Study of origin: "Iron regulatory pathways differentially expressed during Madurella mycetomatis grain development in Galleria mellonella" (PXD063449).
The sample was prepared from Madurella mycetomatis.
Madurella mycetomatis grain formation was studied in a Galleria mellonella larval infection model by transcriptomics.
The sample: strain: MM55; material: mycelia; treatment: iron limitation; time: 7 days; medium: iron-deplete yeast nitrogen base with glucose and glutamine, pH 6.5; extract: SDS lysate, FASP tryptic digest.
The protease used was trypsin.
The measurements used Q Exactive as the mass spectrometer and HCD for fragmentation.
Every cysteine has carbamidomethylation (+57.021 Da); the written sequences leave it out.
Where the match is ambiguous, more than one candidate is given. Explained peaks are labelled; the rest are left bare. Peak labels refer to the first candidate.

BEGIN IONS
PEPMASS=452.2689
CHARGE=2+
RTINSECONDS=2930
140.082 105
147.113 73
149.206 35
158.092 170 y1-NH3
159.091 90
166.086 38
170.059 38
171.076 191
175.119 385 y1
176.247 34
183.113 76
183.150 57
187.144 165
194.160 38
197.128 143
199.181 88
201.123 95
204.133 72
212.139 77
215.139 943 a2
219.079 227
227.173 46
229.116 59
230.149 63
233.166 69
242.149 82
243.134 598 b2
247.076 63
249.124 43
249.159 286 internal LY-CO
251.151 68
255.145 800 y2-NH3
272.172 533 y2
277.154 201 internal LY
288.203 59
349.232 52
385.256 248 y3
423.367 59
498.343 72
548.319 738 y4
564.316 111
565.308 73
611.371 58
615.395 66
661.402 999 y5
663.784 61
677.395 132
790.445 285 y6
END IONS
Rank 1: LELYIPR (confident)
Molecular formula: C43H70N10O11
Error: +0.8 ppm
Explained intensity: 68%
Taxon: Madurella mycetomatis
Observed mass: 902.523 Da
Specificity: one end was not made by the enzyme